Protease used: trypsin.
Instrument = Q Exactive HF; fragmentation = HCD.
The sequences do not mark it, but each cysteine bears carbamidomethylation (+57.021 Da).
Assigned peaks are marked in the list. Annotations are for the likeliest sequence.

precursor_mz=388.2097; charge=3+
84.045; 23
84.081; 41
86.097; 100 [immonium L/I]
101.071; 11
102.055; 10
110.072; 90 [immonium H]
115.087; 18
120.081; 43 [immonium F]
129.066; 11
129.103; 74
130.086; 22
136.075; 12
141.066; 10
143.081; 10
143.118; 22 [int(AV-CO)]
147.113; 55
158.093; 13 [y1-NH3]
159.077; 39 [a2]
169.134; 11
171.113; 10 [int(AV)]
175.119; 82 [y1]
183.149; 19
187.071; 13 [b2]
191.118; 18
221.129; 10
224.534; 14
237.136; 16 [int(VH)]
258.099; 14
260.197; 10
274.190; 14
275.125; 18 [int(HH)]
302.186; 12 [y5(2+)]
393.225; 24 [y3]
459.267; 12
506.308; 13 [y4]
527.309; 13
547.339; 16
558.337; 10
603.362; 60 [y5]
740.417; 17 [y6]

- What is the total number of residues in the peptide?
  10 residues long.

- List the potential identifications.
  DAVHHPLFAR [very strong]

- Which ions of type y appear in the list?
  y1, y3, y4, y5 and y6.

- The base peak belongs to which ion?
  The peak at m/z 86.097 comes from immonium L/I, that is, the immonium ion of leucine or isoleucine.

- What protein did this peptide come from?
  Class I SAM-dependent methyltransferase (OGH68_04810, A0ABY6IH95), residues 11 to 20.